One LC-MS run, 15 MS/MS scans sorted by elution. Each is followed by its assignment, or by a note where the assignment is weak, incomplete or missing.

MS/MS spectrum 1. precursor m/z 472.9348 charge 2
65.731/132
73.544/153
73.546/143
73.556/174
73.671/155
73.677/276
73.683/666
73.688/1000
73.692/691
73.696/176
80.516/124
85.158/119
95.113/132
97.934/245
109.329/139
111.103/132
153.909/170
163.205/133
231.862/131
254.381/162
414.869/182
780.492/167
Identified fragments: none
Candidate: none found

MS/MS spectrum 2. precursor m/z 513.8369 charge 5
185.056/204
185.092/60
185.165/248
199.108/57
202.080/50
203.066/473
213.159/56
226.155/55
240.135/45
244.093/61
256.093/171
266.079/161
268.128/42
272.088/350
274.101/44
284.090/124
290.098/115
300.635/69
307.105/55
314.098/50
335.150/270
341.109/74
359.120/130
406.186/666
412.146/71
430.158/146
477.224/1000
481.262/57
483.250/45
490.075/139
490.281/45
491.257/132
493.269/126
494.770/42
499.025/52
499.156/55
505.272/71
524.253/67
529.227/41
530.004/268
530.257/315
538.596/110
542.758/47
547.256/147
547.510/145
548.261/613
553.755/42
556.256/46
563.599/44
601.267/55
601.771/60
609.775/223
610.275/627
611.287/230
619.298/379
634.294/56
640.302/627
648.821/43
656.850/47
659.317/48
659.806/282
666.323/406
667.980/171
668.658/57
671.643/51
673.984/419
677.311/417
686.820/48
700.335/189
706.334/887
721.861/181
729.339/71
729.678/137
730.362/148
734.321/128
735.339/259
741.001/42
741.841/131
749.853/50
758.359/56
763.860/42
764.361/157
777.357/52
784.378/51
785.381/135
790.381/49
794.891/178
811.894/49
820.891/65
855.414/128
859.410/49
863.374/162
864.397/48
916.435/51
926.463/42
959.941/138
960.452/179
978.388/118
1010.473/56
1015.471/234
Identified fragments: none
Candidate: none found

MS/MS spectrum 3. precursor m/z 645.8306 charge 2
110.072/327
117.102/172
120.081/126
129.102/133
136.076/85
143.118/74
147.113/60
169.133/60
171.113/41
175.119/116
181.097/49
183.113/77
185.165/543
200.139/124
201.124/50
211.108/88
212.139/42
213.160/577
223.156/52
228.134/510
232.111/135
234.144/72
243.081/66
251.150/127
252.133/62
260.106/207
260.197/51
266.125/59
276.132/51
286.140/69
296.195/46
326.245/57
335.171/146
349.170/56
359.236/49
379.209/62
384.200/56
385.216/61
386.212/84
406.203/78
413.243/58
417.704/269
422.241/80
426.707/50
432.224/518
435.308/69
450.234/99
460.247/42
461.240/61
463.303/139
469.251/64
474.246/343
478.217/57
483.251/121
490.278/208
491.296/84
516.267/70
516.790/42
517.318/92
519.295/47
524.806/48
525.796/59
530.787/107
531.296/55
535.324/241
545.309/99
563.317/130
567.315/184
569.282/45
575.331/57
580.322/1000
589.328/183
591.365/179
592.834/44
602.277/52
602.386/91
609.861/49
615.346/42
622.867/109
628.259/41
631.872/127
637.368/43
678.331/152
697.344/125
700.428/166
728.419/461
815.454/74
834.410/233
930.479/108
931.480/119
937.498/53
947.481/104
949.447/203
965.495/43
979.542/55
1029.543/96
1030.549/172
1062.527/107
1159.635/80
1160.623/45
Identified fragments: none
Candidate: unidentified

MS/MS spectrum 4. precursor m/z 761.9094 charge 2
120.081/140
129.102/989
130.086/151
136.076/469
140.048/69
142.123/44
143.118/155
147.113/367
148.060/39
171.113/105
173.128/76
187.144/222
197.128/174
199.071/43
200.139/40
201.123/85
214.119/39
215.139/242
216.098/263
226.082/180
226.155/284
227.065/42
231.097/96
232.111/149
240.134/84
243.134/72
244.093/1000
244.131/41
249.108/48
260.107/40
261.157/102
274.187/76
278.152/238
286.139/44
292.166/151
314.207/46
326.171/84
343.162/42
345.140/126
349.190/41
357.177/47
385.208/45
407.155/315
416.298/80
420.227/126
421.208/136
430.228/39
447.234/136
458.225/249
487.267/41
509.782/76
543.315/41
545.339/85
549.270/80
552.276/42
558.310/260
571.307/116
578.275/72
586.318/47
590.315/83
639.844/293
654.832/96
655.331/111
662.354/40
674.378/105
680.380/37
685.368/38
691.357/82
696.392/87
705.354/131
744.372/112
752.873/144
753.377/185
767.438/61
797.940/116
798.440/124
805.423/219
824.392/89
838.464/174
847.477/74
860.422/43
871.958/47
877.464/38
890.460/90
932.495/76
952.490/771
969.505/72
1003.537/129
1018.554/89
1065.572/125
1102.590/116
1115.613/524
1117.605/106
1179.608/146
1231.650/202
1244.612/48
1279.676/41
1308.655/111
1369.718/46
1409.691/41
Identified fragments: none
Candidate: unassigned

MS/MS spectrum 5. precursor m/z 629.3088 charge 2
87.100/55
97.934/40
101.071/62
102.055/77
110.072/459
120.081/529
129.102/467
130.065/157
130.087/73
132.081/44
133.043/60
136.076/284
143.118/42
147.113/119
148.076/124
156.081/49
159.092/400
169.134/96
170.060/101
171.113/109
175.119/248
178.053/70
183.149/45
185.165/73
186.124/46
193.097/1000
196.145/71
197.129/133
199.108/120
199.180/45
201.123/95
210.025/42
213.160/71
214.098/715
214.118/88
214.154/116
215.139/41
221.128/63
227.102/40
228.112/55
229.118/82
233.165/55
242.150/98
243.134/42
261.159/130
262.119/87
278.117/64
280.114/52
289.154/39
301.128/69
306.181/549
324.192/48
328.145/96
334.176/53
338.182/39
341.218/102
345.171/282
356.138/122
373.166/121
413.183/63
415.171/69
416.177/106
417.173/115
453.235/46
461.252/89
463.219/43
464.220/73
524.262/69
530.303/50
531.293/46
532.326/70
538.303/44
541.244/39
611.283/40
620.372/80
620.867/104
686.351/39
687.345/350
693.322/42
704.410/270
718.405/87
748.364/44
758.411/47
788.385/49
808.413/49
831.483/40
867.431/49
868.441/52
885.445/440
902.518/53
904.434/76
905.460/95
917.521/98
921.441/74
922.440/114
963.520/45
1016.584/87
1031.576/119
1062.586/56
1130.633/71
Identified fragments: none
Candidate: not identified

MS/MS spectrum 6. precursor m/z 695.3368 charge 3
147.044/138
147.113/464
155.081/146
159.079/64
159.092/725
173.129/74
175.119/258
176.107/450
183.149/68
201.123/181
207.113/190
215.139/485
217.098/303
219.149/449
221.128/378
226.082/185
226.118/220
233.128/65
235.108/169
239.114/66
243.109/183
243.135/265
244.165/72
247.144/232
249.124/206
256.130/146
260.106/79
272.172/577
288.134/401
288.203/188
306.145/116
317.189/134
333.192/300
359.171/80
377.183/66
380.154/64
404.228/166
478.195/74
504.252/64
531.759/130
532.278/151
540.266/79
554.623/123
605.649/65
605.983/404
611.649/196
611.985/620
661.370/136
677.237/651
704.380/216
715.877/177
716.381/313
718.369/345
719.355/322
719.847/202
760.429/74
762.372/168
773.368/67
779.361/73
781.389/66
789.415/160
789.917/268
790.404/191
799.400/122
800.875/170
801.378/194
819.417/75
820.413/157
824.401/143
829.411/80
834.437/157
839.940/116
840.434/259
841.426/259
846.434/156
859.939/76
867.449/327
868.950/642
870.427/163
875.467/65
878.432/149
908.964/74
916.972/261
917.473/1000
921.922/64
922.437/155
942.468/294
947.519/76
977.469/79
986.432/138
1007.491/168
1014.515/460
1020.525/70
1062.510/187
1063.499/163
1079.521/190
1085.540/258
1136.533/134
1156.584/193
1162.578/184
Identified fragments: none
Candidate: none found

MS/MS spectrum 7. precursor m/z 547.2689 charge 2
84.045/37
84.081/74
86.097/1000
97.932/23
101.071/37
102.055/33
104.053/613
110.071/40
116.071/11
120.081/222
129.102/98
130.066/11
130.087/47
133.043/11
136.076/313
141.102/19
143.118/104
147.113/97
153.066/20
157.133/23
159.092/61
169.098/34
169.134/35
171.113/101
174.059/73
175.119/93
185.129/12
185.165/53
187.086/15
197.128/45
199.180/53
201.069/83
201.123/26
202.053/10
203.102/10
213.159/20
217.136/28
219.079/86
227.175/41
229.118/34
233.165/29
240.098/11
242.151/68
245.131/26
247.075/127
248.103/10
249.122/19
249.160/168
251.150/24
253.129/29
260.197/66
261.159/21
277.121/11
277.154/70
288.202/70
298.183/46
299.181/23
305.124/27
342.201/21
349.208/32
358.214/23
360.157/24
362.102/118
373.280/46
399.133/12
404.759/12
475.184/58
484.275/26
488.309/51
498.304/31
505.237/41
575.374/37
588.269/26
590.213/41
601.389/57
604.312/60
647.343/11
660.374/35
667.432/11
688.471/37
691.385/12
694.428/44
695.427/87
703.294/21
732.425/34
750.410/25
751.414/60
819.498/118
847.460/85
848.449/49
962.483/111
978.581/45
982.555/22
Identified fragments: 84.045 Q-NH3 immonium, 86.097 L/I immonium, 101.071 Q immonium, 104.053 M immonium, 175.119 y1, 219.079 a2, 247.075 b2, 288.202 y2, 498.304 y4-NH3, 847.460 y8, 962.483 y9
Candidate: MDGSTSVQLR
Reliability: 25%

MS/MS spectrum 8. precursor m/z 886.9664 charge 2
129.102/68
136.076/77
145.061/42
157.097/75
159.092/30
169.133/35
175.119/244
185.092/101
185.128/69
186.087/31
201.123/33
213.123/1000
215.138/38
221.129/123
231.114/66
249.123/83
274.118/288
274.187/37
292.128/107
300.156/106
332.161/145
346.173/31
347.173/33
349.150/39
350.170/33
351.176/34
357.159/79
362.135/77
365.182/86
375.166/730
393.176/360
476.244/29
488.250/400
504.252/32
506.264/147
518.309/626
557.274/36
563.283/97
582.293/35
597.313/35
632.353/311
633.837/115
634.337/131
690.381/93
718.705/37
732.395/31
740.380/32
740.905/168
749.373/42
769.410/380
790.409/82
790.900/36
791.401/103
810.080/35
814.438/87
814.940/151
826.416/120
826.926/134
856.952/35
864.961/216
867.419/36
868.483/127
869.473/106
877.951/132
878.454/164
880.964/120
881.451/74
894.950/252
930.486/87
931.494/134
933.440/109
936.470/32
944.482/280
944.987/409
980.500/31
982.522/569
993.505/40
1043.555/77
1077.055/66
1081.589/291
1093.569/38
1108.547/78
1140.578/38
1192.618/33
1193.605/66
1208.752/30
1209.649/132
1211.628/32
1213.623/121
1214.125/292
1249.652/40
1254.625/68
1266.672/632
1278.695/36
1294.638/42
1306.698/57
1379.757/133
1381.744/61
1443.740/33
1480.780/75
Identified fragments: none
Candidate: not identified

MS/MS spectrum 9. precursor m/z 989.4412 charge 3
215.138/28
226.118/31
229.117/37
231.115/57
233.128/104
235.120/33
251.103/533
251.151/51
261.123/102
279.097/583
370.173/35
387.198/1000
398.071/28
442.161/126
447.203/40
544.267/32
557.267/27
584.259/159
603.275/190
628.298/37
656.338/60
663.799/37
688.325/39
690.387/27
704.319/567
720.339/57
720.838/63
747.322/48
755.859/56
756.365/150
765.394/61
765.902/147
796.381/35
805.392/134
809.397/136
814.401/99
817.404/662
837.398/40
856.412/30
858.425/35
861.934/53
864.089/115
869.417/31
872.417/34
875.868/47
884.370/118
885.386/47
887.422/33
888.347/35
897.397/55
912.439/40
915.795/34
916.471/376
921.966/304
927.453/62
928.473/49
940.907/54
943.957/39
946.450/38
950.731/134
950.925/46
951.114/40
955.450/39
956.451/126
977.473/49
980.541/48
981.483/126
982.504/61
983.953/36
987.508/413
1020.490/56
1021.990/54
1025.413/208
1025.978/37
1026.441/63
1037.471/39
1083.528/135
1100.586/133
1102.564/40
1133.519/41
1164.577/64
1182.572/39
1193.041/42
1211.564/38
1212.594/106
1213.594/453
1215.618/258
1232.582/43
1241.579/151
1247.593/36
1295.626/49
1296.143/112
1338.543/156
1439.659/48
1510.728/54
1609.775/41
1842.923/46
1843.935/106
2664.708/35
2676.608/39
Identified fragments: none
Candidate: not identified

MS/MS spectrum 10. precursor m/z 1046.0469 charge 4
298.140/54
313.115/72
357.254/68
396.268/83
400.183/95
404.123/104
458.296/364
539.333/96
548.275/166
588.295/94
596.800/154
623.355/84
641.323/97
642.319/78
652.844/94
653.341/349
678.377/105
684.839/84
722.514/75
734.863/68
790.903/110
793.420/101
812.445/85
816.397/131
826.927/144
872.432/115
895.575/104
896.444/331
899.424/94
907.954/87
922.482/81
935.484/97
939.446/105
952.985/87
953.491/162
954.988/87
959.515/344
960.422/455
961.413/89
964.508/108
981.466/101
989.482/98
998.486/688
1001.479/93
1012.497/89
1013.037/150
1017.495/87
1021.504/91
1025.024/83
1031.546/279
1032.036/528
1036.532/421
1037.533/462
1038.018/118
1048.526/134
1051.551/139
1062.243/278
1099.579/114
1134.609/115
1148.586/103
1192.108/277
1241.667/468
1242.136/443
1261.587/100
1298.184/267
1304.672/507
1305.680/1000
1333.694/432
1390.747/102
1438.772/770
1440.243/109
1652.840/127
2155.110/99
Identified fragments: 400.183 b4, 458.296 y4, 548.275 b10^2, 588.295 b11-NH3^2, 596.800 b11^2, 641.323 b6, 653.341 b12^2, 678.377 y6, 959.515 y26^3, 981.466 b9-NH3, 998.486 b9, 1134.609 y20^2, 1192.108 y21^2, 1298.184 y23^2, 1305.680 b12, 1333.694 y24^2, 1438.772 y26^2
Candidate: AAQELQKNDPPIPLAIVDATIESELAQKYEVQGYPTLK
Reliability: 90%

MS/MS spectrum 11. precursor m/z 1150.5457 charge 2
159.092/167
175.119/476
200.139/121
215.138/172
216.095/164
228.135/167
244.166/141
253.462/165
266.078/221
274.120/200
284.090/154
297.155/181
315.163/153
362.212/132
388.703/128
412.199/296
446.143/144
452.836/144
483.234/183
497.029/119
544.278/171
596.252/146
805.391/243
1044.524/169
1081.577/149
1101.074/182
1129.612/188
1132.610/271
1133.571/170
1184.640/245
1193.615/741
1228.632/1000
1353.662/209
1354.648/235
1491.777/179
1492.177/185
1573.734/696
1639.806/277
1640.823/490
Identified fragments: none
Candidate: no confident match

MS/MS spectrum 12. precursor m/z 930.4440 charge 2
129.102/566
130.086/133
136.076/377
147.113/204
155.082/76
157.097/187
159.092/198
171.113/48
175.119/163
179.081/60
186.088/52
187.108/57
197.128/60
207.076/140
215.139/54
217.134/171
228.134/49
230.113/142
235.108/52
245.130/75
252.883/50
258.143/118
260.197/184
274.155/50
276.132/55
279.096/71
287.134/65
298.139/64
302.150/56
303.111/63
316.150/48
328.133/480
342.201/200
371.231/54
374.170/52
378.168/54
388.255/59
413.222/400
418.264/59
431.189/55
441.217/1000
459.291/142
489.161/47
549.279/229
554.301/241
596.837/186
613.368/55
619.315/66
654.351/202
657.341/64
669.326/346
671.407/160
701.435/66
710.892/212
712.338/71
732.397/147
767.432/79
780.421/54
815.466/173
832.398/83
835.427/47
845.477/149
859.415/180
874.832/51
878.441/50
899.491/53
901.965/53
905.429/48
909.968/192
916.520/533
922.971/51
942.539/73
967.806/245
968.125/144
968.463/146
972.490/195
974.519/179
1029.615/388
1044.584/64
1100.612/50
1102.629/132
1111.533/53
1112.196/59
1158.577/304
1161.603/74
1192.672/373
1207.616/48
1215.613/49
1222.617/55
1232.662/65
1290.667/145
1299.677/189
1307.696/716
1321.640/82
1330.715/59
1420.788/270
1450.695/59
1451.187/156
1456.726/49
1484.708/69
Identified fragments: none
Candidate: not identified

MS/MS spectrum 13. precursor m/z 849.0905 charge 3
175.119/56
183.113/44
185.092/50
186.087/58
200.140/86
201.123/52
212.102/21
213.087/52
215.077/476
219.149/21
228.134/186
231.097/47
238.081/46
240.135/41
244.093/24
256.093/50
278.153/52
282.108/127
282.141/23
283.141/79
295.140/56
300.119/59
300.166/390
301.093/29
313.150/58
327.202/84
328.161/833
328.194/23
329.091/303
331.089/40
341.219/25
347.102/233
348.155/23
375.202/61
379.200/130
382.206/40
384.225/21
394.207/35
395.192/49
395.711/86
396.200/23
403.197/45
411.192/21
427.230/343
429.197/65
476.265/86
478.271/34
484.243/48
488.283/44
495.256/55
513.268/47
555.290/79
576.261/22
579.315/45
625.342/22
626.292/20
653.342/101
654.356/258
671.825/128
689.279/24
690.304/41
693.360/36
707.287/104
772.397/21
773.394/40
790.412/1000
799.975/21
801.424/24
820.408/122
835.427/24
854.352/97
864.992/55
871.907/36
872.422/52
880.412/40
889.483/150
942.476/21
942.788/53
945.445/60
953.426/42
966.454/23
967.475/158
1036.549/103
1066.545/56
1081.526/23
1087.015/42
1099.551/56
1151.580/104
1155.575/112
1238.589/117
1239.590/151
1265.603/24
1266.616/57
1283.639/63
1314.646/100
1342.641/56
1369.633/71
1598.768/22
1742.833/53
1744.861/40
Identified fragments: none
Candidate: unassigned

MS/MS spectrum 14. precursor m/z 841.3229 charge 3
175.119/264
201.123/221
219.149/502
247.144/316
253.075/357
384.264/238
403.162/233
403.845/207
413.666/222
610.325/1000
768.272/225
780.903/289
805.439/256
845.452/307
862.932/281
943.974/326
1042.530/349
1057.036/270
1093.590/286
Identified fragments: none
Candidate: not identified

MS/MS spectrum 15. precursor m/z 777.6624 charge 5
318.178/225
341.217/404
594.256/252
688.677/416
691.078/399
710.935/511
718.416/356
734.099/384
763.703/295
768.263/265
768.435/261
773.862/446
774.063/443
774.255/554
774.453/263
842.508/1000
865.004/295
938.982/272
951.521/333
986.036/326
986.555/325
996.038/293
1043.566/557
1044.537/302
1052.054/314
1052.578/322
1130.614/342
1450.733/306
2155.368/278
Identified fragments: none
Candidate: no reliable match

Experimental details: Sample source (organism): Nematostella vectensis. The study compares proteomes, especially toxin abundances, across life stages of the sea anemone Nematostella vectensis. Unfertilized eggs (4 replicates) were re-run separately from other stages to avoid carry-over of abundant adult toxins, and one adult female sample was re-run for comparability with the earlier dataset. Eggs dejellied with cysteine; lysis in 8 M urea/ammonium bicarbonate, DTT/iodoacetamide, trypsin digestion, C18 StageTip desalting; nanoUHPLC 180-min gradient on 50 cm PepMap C18, Q Exactive Plus, data-dependent top-15 HCD. The peptides result from digestion with trypsin. Fragmentation was done with HCD.